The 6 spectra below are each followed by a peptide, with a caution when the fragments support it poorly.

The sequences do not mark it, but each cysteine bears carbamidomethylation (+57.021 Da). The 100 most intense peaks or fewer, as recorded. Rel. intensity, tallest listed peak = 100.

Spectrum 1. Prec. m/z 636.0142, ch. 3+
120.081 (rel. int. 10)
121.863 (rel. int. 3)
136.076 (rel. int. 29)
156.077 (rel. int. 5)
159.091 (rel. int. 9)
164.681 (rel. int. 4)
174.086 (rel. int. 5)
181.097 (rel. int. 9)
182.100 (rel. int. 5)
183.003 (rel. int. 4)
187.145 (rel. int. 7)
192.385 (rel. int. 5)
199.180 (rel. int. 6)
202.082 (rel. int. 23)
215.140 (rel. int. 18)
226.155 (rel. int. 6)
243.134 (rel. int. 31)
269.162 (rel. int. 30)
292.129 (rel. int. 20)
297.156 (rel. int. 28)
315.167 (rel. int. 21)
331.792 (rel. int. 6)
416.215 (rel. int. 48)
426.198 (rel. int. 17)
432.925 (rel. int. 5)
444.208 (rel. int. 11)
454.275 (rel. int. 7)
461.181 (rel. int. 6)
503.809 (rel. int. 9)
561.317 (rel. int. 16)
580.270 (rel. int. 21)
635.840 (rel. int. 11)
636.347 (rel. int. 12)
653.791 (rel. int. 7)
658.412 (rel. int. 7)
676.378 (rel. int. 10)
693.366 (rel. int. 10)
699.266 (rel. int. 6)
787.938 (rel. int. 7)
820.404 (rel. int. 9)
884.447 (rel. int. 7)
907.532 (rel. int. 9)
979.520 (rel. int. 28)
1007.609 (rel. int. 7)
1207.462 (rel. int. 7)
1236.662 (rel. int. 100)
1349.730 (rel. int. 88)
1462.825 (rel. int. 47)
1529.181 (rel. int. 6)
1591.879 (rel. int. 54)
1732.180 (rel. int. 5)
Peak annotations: -
Sequence: unidentified

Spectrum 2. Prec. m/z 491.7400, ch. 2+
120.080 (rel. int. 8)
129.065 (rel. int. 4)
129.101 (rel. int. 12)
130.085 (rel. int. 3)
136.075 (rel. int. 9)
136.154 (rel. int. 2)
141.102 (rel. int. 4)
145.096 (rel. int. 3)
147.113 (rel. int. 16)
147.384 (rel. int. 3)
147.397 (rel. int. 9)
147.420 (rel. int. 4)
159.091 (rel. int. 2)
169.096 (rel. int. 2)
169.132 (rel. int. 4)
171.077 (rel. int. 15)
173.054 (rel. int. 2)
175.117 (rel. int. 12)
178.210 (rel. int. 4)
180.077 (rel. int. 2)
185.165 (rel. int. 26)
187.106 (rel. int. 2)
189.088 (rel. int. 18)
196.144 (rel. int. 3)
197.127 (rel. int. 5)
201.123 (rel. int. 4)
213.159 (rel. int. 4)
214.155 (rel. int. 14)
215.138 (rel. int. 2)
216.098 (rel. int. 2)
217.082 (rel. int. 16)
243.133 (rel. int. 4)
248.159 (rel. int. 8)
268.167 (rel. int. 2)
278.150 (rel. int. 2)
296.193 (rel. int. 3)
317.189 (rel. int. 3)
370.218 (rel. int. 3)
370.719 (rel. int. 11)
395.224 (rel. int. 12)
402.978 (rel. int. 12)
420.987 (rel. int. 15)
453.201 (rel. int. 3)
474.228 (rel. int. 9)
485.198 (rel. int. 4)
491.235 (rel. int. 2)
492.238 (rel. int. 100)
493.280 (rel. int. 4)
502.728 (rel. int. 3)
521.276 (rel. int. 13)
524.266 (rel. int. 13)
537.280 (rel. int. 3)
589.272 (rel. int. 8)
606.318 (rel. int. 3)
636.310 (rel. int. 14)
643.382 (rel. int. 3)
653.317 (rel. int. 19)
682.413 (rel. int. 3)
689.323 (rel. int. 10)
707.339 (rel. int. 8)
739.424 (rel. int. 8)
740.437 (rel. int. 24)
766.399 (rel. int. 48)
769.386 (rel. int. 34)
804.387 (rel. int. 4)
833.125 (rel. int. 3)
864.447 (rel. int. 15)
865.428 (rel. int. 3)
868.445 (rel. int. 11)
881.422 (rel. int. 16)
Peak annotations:
ion	m/z
y1	147.113
y2	248.159
y3	395.224
y4	524.266
y5	653.317
y6	766.399
y7	881.422
b2	217.082
y1-H2O	129.101
y1-NH3	130.085
a2	189.088
immonium F	120.080
Sequence: TDLEEFTK - confident
Modified residues: none

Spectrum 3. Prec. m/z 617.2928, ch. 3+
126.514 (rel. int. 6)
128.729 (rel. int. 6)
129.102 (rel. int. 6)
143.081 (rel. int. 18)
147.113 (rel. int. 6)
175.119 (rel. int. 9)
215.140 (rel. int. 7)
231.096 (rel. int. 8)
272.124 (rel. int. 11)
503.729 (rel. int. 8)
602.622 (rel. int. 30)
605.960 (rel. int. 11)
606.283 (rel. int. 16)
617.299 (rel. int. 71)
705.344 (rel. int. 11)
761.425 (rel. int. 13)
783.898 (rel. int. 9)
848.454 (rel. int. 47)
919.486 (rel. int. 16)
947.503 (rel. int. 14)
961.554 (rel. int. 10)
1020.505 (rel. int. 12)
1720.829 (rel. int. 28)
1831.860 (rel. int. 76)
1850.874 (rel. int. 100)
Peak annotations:
ion	m/z
y1	147.113
b2^2	129.102
b8	761.425
b9	848.454
Sequence: KKASASSTSSVSSM[Oxidation]SM[Oxidation]NK - tentative

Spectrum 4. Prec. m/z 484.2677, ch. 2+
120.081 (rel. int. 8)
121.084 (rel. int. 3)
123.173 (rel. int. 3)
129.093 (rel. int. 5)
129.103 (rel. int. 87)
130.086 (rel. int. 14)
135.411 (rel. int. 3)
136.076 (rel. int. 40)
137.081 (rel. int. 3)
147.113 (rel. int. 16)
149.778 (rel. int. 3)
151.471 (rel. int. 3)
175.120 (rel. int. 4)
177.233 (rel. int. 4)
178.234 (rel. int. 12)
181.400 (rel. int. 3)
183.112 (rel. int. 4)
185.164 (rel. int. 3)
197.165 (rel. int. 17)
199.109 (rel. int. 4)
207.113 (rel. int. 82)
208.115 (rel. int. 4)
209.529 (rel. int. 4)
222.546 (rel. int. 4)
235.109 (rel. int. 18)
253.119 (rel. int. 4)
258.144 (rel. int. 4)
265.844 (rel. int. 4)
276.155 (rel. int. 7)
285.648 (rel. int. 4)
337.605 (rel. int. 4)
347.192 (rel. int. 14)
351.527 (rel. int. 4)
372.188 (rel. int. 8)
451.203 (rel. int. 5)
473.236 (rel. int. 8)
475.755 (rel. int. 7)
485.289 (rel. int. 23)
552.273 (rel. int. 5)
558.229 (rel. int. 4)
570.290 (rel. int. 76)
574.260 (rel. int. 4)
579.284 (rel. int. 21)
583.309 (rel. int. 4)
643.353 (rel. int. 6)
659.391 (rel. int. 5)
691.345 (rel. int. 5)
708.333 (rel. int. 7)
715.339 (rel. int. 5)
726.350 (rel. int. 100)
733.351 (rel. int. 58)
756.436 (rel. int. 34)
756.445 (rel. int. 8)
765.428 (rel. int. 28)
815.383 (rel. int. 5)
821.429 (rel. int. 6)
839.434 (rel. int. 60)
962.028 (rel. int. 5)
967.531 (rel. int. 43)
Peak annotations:
ion	m/z
y1	147.113
y2	276.155
y3	347.192
y5	579.284
y6	726.350
y7	839.434
b7	821.429
y1-H2O	129.103
y1-NH3	130.086
y2-H2O	258.144
y6-H2O	708.333
precursor-NH3^2	475.755
precursor	967.531
internal FTMA	451.203
immonium F	120.081
Sequence: KIFTMAEK - fairly confident
Modified residues: none

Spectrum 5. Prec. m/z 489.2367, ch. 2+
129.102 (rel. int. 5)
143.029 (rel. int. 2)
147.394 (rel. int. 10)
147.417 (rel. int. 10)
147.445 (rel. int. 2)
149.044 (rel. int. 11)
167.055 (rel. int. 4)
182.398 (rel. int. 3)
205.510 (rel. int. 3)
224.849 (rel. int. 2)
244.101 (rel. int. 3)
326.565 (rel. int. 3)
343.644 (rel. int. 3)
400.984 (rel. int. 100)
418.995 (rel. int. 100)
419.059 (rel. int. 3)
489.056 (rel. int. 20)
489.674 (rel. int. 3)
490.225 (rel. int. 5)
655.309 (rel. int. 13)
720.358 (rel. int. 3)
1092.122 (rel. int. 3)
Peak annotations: -
Sequence: none found

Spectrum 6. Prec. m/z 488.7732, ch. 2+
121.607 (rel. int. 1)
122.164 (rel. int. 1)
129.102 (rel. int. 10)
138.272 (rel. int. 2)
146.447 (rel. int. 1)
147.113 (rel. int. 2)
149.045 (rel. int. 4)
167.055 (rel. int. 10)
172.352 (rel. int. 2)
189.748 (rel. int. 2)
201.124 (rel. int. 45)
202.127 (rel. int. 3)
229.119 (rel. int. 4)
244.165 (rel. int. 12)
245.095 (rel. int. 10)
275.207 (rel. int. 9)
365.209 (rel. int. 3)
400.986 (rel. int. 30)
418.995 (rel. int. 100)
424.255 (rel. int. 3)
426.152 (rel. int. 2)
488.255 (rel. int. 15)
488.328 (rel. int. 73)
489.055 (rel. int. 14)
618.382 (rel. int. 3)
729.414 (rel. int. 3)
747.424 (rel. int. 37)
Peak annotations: -
Sequence: none found

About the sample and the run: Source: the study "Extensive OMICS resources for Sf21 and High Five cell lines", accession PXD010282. The study covers Spodoptera frugiperda and Trichoplusia ni. The proteins were cleaved with trypsin. These are deconvoluted peaks, so an ion of higher charge, the precursor included, can appear at its 1+ m/z.